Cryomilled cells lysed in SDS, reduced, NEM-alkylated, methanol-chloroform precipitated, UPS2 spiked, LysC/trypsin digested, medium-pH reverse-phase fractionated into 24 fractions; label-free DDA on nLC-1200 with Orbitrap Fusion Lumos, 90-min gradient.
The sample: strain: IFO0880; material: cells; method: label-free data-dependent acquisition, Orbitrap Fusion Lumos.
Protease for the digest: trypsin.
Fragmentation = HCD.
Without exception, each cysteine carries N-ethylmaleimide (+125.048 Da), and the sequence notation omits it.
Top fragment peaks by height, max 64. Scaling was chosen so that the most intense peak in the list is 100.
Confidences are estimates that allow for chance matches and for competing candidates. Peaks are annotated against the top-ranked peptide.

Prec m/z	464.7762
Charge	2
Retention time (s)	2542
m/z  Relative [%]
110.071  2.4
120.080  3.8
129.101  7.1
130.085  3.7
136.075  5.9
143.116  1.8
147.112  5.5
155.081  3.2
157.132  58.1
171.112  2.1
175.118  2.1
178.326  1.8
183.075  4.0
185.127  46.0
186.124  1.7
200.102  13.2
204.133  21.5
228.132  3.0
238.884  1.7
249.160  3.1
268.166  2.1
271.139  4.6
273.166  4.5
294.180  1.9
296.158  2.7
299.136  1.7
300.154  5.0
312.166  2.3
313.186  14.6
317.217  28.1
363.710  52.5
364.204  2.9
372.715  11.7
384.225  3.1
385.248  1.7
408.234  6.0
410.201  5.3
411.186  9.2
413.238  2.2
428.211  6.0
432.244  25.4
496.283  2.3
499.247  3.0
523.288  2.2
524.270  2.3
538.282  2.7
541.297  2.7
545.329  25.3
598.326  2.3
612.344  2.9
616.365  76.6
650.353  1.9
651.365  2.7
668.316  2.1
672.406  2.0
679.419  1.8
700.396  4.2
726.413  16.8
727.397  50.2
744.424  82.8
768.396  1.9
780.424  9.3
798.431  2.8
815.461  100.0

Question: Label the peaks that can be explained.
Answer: 147.112: y1 +K, 204.133: y2 +G, 317.217: y3 +L, 432.244: y4 +D, 545.329: y5 +L, 273.166: y5(2+), 616.365: y6 +A, 744.424: y7 +Q, 372.715: y7(2+), 815.461: y8 +A, 408.234: y8(2+), 185.127: b2 +IA, 313.186: b3 +Q, 384.225: b4 +A, 129.101: y1-H2O, 130.085: y1-NH3, 186.124: y2-H2O, 726.413: y7-H2O, 727.397: y7-NH3, 363.710: y7-H2O(2+), 364.204: y7-NH3(2+), 798.431: y8-NH3, 296.158: b3-NH3, 157.132: a2, 143.116: internal LG-CO, 171.112: internal LG, 200.102: internal AQ, 271.139: internal AQA, 300.154: internal ALD, 413.238: internal ALDL, 428.211: internal QALD

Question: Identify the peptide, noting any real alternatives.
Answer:
1. IAQALDLGK	99%